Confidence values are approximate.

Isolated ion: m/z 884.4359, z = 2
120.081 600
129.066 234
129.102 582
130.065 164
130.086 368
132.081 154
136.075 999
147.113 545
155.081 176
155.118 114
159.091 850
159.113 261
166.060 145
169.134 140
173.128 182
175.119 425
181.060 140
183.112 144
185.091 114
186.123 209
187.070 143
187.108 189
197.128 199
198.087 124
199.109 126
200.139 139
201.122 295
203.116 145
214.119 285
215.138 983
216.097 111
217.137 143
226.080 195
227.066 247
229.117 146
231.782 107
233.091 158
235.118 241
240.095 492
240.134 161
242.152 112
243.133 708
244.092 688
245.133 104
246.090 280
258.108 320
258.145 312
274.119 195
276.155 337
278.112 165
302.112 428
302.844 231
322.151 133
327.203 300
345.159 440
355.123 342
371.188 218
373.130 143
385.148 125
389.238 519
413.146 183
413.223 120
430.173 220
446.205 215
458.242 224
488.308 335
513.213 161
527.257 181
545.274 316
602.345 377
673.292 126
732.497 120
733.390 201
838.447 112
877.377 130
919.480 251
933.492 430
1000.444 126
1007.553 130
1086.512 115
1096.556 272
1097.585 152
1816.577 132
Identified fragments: 129.10 [y1-18]; 130.09 [y1-17]; 136.08 [imm. Y]; 147.11 [y1]; 159.09 [imm. W]; 215.14 [a2]; 243.13 [b2]; 258.15 [y2-18]; 276.16 [y2]; 327.20 [int(NVI)]; 345.16 [int(MNV)]; 371.19 [b3]; 389.24 [y3]; 430.17 [int(QDW)]; 446.21 [int(SLMN)]; 458.24 [int(LMNV)]; 488.31 [y4]; 602.35 [y5]; 733.39 [y6]; 933.49 [y8]; 1096.56 [y9]
Suggested sequence: IEQDWYSLMNVIEK
Confidence in the match: high
Runners-up: nothing close
Modifications: none; Molecular formula: C80H122N18O25S; Error: +1.3 ppm; Intensity explained: 43%; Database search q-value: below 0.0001; Protein: Stringent starvation protein A (sspA, B4EXM1); Measured neutral mass: 1766.857 Da

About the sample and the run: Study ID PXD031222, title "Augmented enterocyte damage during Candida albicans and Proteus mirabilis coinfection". Species listed for the study: Candida albicans and Proteus mirabilis HI4320. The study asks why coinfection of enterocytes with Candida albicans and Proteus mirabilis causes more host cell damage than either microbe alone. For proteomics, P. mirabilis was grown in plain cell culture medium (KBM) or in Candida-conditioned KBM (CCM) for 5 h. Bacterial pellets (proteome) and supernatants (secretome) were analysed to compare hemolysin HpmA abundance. Experimental condition: strain: HI4320; medium: KBM cell culture medium; treatment: none (unconditioned medium); time: 5 h. Peptides were produced with trypsin as the protease. Instrument used: Q Exactive HF.